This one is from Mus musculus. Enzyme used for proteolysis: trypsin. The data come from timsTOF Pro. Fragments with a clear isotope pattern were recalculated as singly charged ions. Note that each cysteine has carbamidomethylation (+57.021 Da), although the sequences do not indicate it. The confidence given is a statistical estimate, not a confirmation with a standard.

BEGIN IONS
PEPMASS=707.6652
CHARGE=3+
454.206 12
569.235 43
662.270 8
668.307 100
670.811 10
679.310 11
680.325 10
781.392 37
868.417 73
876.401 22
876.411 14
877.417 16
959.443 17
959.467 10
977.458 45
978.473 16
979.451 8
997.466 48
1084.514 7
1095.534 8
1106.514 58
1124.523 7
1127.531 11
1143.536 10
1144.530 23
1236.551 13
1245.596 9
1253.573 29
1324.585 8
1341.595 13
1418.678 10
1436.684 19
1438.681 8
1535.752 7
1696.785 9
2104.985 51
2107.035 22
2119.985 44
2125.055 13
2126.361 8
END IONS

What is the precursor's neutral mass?
2119.974 Da, obtained as 3 × (m/z − 1.00728).

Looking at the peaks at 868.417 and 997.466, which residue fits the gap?
Gap: 129.049 | Match: glutamate (E) | Residue mass: 129.043

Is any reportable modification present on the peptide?
Yes, report oxidation on M3 and hydroxyisobutyrylation on K7.

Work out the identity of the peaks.
454.21: y3+ +FCK
569.24: y4+ +D
668.31: y5+ +V
781.39: y6+ +L
868.42: y7+ +S
997.47: y8+ +E
1144.53: y9+ +F
1245.60: y10+ +T
662.27: b6+
876.41: b7+ +K[+86.0368]
977.46: b8+ +T
1124.52: b9+ +F
1253.57: b10+ +E
670.81: b11++ +S
979.45: y8-H2O+
959.44: b8-H2O+
1106.51: b9-H2O+
1236.55: b10-NH3+
1436.68: b12-NH3+
1535.75: b13-NH3+

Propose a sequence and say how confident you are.
TPM[+15.9949]TSQK[+86.0368]TFESLVDFCK
How sure: fairly confident

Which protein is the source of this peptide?
Hydroxyacyl-coenzyme A dehydrogenase, mitochondrial (Hadh, Q61425), residues 186 to 202.

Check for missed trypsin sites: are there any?
Missed cleavages: none.

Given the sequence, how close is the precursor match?
The calculated m/z equals 707.6675; accordingly, the error equals -3.2 ppm.

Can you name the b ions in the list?
b6, b7, b8, b9, b10 and b11.